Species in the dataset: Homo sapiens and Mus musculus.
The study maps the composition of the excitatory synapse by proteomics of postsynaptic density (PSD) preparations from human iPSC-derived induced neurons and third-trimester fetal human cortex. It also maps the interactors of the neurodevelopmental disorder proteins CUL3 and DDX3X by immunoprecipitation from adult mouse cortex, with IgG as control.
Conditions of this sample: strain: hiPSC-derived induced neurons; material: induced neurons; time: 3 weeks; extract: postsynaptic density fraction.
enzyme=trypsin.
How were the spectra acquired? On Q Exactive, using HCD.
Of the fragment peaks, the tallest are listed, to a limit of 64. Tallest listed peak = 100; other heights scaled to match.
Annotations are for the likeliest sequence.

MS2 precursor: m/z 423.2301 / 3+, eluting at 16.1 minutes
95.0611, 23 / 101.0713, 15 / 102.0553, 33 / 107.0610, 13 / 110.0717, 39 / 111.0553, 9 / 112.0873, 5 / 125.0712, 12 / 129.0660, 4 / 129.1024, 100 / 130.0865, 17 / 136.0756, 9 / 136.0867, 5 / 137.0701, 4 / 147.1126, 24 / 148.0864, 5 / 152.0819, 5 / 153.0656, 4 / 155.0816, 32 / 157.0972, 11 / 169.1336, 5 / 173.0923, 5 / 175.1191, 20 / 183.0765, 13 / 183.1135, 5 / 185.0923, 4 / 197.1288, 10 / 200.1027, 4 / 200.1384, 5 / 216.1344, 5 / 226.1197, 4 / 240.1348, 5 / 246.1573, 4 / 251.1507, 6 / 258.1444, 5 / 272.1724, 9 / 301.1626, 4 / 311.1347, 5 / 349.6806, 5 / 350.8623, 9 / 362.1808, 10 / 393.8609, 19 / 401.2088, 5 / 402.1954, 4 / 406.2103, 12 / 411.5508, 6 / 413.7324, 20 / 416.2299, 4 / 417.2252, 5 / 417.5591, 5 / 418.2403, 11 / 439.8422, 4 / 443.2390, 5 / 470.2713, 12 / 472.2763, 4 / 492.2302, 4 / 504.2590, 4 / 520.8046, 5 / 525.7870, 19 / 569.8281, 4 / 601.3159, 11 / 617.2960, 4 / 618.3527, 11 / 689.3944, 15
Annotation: y1 +K 147.11 | y3 +DR 418.24 | y5 +SL 618.35 | y6 +A 689.39 | y7²⁺ +H 413.73 | y8²⁺ +L 470.27 | y1-H2O 129.10 | y1-NH3 130.09 | y3-NH3 401.21 | y9-NH3²⁺ 525.79 | b2-H2O 183.08 | b3-H2O 311.13 | a1 102.06 | a2 173.09 | precursor-H2O³⁺ 417.23 | precursor-NH3³⁺ 417.56 | immonium Q 101.07 | immonium H 110.07 | immonium R-NH3 112.09
First choice: EAQLHASLDRK (very high)
Modifications: none
Chemical formula: C53H90N18O18
Mass error: +0.3 ppm
Backbone bonds with an ion: 6 of 10
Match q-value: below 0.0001
Precursor neutral mass: 1266.668 Da
Order not shown by the fragments: E1-Q3, S7-L8, D9-R10